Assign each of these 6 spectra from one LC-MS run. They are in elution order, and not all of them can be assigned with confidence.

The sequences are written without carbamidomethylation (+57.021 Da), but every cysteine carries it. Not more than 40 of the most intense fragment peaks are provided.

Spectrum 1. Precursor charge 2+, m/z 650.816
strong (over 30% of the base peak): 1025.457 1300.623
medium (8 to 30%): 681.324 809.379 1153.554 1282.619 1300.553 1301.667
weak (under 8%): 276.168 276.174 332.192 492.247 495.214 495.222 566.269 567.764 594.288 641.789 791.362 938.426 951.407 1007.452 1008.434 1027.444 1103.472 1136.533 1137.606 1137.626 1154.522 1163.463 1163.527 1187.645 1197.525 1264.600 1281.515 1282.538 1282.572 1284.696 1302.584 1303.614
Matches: no confident match

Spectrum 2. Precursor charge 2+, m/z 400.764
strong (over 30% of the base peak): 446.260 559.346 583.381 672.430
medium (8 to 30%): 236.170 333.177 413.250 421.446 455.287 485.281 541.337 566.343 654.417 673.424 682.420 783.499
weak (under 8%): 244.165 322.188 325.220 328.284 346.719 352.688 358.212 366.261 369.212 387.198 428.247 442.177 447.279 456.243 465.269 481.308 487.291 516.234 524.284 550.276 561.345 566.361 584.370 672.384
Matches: unknown

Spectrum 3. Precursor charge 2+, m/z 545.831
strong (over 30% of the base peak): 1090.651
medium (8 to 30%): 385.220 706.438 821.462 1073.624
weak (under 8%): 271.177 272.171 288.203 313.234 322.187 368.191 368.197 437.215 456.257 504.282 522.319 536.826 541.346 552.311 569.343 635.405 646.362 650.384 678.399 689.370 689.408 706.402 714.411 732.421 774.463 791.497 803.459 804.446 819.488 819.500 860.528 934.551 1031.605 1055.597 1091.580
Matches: no confident match

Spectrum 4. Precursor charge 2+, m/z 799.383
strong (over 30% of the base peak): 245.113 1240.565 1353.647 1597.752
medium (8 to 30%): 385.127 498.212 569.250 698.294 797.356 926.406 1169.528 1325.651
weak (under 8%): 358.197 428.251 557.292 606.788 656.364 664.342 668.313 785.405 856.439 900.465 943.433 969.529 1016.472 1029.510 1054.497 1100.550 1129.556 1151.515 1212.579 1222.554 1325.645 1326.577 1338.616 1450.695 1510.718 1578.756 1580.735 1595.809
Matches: no reliable match

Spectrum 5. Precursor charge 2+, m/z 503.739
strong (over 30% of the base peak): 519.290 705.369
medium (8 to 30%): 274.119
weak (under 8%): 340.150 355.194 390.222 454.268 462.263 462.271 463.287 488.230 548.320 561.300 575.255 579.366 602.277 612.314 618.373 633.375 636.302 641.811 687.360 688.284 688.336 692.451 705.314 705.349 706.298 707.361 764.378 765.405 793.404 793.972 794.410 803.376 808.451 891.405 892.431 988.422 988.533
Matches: no peptide assigned

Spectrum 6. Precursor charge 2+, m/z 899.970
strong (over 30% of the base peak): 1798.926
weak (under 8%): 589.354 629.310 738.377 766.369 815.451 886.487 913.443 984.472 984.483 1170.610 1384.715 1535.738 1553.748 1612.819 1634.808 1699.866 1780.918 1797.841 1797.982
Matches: unidentified

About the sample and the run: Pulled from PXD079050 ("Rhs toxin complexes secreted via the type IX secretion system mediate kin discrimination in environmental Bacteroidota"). organism=Chryseobacterium nematophagum. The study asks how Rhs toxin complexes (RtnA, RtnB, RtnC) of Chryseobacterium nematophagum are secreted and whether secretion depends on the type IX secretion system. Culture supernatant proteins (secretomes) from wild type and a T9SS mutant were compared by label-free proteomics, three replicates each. Protease: trypsin. The mass spectrometer was timsTOF HT.